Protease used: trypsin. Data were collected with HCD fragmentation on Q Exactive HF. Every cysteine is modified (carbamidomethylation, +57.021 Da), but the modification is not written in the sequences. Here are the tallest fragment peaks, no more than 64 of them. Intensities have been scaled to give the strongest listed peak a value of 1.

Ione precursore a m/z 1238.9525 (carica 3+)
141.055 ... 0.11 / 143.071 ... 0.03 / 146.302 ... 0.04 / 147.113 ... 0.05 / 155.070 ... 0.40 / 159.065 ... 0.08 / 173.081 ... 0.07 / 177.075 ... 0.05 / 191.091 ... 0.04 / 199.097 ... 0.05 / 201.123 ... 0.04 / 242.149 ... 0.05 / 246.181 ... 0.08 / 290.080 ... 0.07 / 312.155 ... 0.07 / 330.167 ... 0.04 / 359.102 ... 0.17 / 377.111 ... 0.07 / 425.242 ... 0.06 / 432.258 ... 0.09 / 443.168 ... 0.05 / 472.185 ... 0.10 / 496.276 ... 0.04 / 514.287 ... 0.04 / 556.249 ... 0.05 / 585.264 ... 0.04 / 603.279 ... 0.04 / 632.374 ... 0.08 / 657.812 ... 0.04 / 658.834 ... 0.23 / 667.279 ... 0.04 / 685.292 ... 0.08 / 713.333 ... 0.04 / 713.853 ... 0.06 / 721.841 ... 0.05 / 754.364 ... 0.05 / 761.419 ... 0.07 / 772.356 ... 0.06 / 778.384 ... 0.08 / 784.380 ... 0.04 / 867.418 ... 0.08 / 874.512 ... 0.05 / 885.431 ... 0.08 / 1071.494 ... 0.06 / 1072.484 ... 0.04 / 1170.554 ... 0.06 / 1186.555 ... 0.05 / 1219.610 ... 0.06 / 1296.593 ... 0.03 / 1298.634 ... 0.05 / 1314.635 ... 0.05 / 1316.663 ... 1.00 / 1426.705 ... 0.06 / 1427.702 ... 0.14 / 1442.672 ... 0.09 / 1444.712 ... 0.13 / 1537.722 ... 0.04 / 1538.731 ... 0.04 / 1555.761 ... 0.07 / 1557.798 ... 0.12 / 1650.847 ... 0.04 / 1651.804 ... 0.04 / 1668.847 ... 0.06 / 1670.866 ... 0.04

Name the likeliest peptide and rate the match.
ELSLAGNSLGDEGAQLLCESLLQPGCQLESLWVK
Match probability: 0.99

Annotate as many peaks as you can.
y1 = 147.11, internal-LS = 201.12, internal-QL = 242.15, y2 = 246.18, internal-CE = 290.08, b3-H2O = 312.16, b3 = 330.17, internal-CES-H2O = 359.10, internal-CES = 377.11, b4-H2O = 425.24, y3 = 432.26, internal-QPGC = 443.17, b5-H2O = 496.28, b5 = 514.29, y5 = 632.37, y11^2 = 658.83, internal-PGCQLE = 685.29, y12-H2O^2 = 713.85, b8-H2O = 754.36, y6 = 761.42, y7 = 874.51, b12 = 1186.56, y10 = 1219.61, b14-H2O = 1296.59, y11-H2O = 1298.63, b14 = 1314.64, y11 = 1316.66, y12-H2O = 1426.71, y12-NH3 = 1427.70, b15 = 1442.67, y12 = 1444.71, b16-H2O = 1537.72, b16-NH3 = 1538.73, b16 = 1555.76, y13 = 1557.80, b17-H2O = 1650.85, b17-NH3 = 1651.80, b17 = 1668.85, y14 = 1670.87

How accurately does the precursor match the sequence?
The theoretical m/z is 1238.9500, which gives an error of +2.0 ppm.

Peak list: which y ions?
y1, y2, y3, y5, y6, y7, y10, y11, y12, y13 and y14.

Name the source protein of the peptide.
Ribonuclease inhibitor (RNH1, A0AAA9SSX1), residues 357 to 390.

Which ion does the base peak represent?
The signal at m/z 1316.663 corresponds to y11, namely the last 11 residues (PGCQLESLWVK), charge 1+.